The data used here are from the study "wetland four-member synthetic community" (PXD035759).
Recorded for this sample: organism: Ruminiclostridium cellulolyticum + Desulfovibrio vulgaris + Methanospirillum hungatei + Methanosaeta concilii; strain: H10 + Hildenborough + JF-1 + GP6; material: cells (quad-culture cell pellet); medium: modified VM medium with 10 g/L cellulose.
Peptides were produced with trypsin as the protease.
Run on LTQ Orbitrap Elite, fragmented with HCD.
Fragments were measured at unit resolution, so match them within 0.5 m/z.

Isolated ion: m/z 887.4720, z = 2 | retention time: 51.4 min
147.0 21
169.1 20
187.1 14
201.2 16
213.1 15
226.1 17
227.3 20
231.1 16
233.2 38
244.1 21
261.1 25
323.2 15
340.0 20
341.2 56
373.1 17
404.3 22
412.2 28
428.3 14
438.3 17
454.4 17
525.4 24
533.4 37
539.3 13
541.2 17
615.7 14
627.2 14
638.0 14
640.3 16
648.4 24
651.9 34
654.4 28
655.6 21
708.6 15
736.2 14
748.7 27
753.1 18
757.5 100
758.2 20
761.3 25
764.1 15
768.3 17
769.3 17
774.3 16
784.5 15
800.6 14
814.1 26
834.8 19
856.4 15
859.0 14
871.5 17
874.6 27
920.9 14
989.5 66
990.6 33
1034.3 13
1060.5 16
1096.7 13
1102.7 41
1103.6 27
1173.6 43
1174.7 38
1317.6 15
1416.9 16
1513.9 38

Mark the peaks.
ion	m/z
y4	404.3
y5	533.4
y6	648.4
y7	761.3
y8	874.6
y9	989.5
y10	1102.7
y11	1173.6
y13	1416.9
y14	1513.9
y15++	814.1
b2	261.1
b15++	800.6
b6-H2O	654.4
a2	233.2
y14++ or a7	757.5
y9 13C	990.6
y10 13C	1103.6
y11 13C	1174.7

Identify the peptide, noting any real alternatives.
* FLPDKAIDLIDEAASR 99%

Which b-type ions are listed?
b2 and b15.

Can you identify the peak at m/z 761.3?
m/z 761.3 is y7: the last 7 residues (IDEAASR), charge 1+.